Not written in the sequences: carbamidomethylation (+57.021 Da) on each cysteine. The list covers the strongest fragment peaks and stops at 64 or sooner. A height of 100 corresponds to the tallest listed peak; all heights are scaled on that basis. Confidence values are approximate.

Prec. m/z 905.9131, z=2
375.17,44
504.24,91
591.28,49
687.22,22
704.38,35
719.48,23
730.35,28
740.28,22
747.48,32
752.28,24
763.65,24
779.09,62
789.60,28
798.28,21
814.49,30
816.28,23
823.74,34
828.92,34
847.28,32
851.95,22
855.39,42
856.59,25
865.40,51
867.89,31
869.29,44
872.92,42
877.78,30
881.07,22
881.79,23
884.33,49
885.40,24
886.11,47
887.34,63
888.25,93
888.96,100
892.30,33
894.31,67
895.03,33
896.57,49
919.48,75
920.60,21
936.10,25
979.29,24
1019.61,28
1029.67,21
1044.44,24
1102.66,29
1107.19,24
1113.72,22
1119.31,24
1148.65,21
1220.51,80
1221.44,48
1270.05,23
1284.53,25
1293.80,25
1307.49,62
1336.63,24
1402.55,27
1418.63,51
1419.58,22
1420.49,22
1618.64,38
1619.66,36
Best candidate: [+42.0106]-MEAM[+15.9949]EELSQLSESIR, probability 0.90 or [+42.0106]-M[+15.9949]EAMEELSQLSESIR, probability 0.05
Mods: acetylation on the N-terminus and oxidation on M4
Precursor mass error: -0.5 ppm
Share of listed intensity explained: 34%
Cleavages seen: 8 of 14
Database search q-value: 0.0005
Observed mass: 1809.812 Da
Peak identities (best match): y3 (375.17), y4 (504.24), y5 (591.28), y6 (704.38), y12 2+ (719.48), b6 (779.09), y7-H2O (814.49), b7 (892.30), precursor-H2O 2+ (896.57), y8 (919.48), y8 isotope (920.60), b8 (979.29), b10 (1220.51), b10 isotope (1221.44), b11 (1307.49), b14-H2O (1618.64), b14-H2O isotope (1619.66)

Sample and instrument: The protein sample was treated with trypsin for digestion. Fragment ions were generated by CID. Low-resolution MS/MS; allow 0.5 m/z on fragment masses.